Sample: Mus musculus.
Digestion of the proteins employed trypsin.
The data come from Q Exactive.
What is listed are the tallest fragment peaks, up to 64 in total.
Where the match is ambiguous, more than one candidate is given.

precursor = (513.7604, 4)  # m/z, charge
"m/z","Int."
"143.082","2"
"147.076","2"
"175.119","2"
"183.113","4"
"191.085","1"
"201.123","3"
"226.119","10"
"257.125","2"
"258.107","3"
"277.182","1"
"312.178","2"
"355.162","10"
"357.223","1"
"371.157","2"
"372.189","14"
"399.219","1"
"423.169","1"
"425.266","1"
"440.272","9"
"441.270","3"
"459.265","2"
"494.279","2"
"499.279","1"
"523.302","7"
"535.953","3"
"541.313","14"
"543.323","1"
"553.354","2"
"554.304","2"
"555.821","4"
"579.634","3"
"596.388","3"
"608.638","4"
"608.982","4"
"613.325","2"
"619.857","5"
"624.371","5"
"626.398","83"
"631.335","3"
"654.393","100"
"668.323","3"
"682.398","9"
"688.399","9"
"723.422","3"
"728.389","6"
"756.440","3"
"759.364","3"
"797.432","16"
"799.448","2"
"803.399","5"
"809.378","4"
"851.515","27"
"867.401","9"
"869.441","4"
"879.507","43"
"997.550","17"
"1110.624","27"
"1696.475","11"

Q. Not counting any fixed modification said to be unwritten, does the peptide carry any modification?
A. No, none.

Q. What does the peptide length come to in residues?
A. 17 residues.

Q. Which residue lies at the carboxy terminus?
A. Lysine, written K.

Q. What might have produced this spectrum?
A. EVSMDDHKLSLDELHRK (99%)

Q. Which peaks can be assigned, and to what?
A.
- y3, 440.27
- y4, 553.35
- y4 2+, 277.18
- y5, 682.40
- y6, 797.43
- y6 2+, 399.22
- y8, 997.55
- y8 2+, 499.28
- y9, 1110.62
- y9 2+, 555.82
- y10 2+, 619.86
- y11 2+, 688.40
- y11 3+, 459.27
- y13 3+, 535.95
- y14 3+, 579.63
- y15 3+, 608.64
- a2, 201.12

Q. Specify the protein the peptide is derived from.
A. Sodium/potassium-transporting ATPase subunit alpha-1 (Atp1a1, Q8VDN2), residues 38 to 54.